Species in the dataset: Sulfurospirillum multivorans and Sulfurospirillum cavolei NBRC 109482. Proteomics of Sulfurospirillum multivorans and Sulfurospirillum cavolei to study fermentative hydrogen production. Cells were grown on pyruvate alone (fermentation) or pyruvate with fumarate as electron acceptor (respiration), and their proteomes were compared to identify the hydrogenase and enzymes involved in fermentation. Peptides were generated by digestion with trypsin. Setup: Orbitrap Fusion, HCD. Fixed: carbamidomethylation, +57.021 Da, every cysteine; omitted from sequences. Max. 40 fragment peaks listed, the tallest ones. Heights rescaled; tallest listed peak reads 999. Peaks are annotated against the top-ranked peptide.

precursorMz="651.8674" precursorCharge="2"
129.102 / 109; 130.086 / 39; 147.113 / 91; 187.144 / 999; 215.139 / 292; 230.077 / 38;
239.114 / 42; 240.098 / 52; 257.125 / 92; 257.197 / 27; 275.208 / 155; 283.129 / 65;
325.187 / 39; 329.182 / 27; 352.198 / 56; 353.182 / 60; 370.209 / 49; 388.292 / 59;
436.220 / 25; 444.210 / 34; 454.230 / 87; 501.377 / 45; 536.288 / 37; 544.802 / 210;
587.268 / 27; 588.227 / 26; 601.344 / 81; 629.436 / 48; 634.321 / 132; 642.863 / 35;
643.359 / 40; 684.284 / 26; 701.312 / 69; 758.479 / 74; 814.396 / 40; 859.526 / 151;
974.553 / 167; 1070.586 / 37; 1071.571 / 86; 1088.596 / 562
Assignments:
129.102,y1-18
130.086,y1-17
147.113,y1
187.144,a2
215.139,b2
230.077,internal-ND
257.197,y2-18
275.208,y2
329.182,b3
388.292,y3
444.210,b4
501.377,y4
536.288,y9-17^2
544.802,y9^2
601.344,y10^2
629.436,y5
642.863,prec-18^2
643.359,prec-17^2
758.479,y6
859.526,y7
974.553,y8
1070.586,y9-18
1071.571,y9-17
1088.596,y9
Best candidate: TLNDTEQLIKK
Reliability: 99%
Molecular formula: C56H99N15O20
Precursor error: +0.9 ppm
Matched intensity: 80%
Cleavages seen: 10 of 10
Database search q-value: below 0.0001
Stretches of unproven order: none